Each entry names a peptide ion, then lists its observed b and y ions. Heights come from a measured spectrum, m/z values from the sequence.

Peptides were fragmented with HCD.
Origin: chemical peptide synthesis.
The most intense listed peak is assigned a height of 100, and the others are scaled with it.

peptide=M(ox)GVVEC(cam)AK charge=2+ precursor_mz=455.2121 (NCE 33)
[147.113,88] y1, [205.064,61] b2
[218.150,65] y2, [304.133,100] b3
[762.381,53] y7

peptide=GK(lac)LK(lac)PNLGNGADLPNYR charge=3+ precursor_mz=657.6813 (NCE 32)
[175.119,52] y1, [258.145,87] b2
[275.143,5] y4++, [331.685,2] y5++
[338.182,7] y2, [371.229,63] b3
[448.266,6] b7++, [549.278,100] y4
[562.309,8] b10++, [571.345,44] b4
[655.341,5] b12++, [662.362,63] y5
[777.389,61] y6, [782.441,8] b6
[848.426,15] y7, [895.525,2] b7
[905.448,21] y8, [952.546,4] b8
[1019.490,6] y9, [1066.589,1] b9
[1076.512,59] y10, [1194.648,4] b11
[1303.639,2] y12, [1400.692,4] y13

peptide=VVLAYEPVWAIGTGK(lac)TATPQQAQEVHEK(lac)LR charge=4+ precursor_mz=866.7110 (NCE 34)
[175.119,17] y1, [199.144,65] b2
[288.203,10] y2, [312.228,32] b3
[377.714,3] y5++, [383.265,17] b4
[427.248,1] y6++, [488.319,13] y3
[512.271,2] y12+++, [546.329,8] b5
[555.799,2] y8++, [591.317,4] y9++
[617.362,18] y4, [655.347,7] y10++
[675.371,15] b6, [719.376,8] y11++
[754.421,41] y5, [767.902,100] y12++
[772.424,4] b7, [818.426,33] y13++
[853.489,18] y6, [853.945,21] y14++
[871.492,10] b8, [904.469,32] y15++
[930.491,11] y24+++, [965.520,2] b18++
[982.532,24] y7, [1004.527,10] y16++
[1033.037,16] y17++, [1057.572,7] b9
[1083.561,10] y18++, [1110.590,26] y8
[1112.072,21] y19++, [1128.609,14] b10
[1168.614,7] y20++, [1181.627,35] y9
[1204.132,5] y21++, [1297.172,2] y22++
[1309.686,23] y10, [1395.233,2] y24++
[1437.745,6] y11, [1534.797,79] y12
[1635.845,12] y13, [1706.882,7] y14
[1807.930,5] y15

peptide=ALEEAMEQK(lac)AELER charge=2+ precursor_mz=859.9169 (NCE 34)
[175.119,39] y1, [185.128,59] b2
[304.162,19] y2, [314.171,18] b3
[417.246,34] y3, [443.214,17] b4
[514.251,9] b5, [546.288,28] y4
[617.325,55] y5, [645.291,4] b6
[774.334,4] b7, [817.441,50] y6
[945.500,65] y7, [1074.543,94] y8
[1205.583,100] y9, [1276.620,88] y10
[1405.663,42] y11, [1534.705,20] y12

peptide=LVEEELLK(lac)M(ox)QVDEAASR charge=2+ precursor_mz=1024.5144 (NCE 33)
[175.119,61] y1, [213.160,66] b2
[262.151,21] y2, [333.188,42] y3
[342.202,33] b3, [404.225,73] y4
[471.245,34] b4, [533.268,100] y5
[600.288,51] b5, [648.295,79] y6
[668.332,13] y11++, [713.372,38] b6
[747.363,70] y7, [875.422,82] y8
[1022.457,92] y9, [1222.573,91] y10
[1335.657,75] y11, [1448.741,42] y12

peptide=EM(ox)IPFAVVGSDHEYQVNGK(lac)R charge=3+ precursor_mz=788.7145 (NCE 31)
[175.119,45] y1, [277.085,57] b2
[390.169,8] b3, [432.257,4] y3
[487.222,3] b4, [533.270,2] y8++
[546.299,11] y4, [645.368,3] y5
[659.313,16] y10++, [702.829,2] y11++
[705.328,2] b6, [714.827,5] b13++
[731.339,15] y12++, [773.426,10] y6
[780.874,31] y13++, [796.359,1] b14++
[830.408,4] y14++, [865.926,24] y15++
[936.490,6] y7, [939.461,18] y16++
[987.987,100] y17++, [995.454,1] b18++
[1044.529,6] y18++, [1162.545,1] b11
[1202.591,4] y9, [1461.672,18] y12
[1560.740,6] y13, [1730.846,1] y15
[1974.967,2] y17

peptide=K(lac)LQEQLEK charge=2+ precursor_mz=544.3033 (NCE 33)
[147.113,46] y1, [259.153,2] y4++
[276.155,18] y2, [314.207,31] b2
[389.239,18] y3, [442.266,20] b3
[444.245,1] y7++, [471.251,2] b7++
[517.298,16] y4, [571.309,8] b4
[646.341,34] y5, [699.367,10] b5
[774.399,100] y6, [812.451,3] b6
[887.483,58] y7, [941.494,1] b7

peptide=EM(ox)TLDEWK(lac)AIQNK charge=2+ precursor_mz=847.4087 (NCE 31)
[147.113,36] y1, [261.156,58] y2
[277.085,53] b2, [378.133,39] b3
[389.214,78] y3, [480.269,1] y7++
[491.217,4] b4, [502.298,59] y4
[544.790,5] y8++, [573.336,100] y5
[606.244,8] b5, [653.305,3] b10++
[717.334,4] b11++, [735.287,11] b6
[773.452,62] y6, [774.356,11] b12++
[921.366,2] b7, [959.531,44] y7
[1088.573,37] y8, [1192.519,2] b9
[1203.600,57] y9, [1316.684,21] y10
[1417.732,27] y11, [1547.705,2] b12

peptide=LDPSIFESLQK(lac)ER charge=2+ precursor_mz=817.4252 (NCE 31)
[175.119,58] y1, [229.118,29] b2
[304.162,21] y2, [326.171,8] b3
[413.203,18] b4, [481.251,5] y7++
[504.278,20] y3, [526.287,23] b5
[554.785,6] y8++, [632.336,33] y4
[673.356,18] b6, [703.370,34] y11++
[730.369,9] b12++, [745.420,40] y5
[802.398,5] b7, [832.452,100] y6
[889.430,2] b8, [961.495,47] y7
[1108.563,50] y8

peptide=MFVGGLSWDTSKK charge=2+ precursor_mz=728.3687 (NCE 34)
[147.113,34] y1, [279.116,79] b2
[378.185,8] b3, [463.287,17] y4
[539.780,11] y10++, [578.314,13] y5
[589.314,17] y11++, [764.394,10] y6
[851.426,36] y7, [964.510,8] y8
[1021.531,21] y9, [1078.553,100] y10
[1177.621,56] y11, [1324.690,7] y12